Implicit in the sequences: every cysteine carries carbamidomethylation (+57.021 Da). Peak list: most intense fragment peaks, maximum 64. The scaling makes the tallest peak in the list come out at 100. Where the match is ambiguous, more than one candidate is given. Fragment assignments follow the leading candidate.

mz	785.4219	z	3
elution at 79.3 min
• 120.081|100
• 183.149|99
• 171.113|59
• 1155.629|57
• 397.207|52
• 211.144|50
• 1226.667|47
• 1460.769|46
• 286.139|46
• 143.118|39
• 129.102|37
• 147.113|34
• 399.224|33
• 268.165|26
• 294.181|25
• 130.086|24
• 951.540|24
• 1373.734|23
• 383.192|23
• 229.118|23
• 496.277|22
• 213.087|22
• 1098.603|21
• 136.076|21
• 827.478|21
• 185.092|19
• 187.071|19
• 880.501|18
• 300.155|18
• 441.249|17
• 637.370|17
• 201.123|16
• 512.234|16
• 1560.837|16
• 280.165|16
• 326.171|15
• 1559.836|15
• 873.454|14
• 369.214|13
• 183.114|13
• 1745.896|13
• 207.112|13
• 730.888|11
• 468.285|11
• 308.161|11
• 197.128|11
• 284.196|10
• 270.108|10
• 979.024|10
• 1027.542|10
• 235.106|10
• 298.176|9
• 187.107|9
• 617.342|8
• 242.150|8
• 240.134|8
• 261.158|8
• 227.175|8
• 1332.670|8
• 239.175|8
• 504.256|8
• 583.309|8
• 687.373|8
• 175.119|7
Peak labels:
mz,ion
147.11,y1+ +K
294.18,y2+ +F
441.25,y3+ +F
637.37,y5+ +PV
880.50,y7+ +SR
951.54,y8+ +A
1098.60,y9+ +F
1155.63,y10+ +G
1226.67,y11+ +A
1373.73,y12+ +F
687.37,y12++
1460.77,y13+ +S
730.89,y13++
1559.84,y14+ +V
1745.90,y16+ +GE
873.45,y16++
171.11,b2+ +IG
284.20,b3+ +I
399.22,b4+ +D
496.28,b5+ +P
129.10,y1-H2O+
130.09,y1-NH3+
143.12,a2+
183.15,internal PL-CO
185.09,internal DP-CO
187.07,internal GE
187.11,internal VS
197.13,internal PV
201.12,internal ID-CO
207.11,internal SF-CO
211.14,internal PL
213.09,internal DP
229.12,internal ID
235.11,internal SF
268.17,internal PLG
286.14,internal GID
300.16,internal LGE
326.17,internal IDP
383.19,internal GIDP
397.21,internal PLGE
583.31,internal PLGEVS
120.08,imm F
1560.84,y14+ 13C
Ranked matches:
  IGIDPLGEVSFAGFASRPVFFK, 0.99
Formula: C113H168N26O29; Explained intensity: 84%; Bond coverage: 17 of 21; Source protein: Signal peptide peptidase SppA (sppA, Q73QY7); Protein positions: 166-187; Protein's organism: Treponema denticola

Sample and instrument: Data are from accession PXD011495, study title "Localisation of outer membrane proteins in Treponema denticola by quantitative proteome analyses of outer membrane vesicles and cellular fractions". This one is from Treponema denticola ATCC 35405. Experimental condition: strain: ATCC 35405. Protease for the digest: trypsin. Acquisition was done on Q Exactive.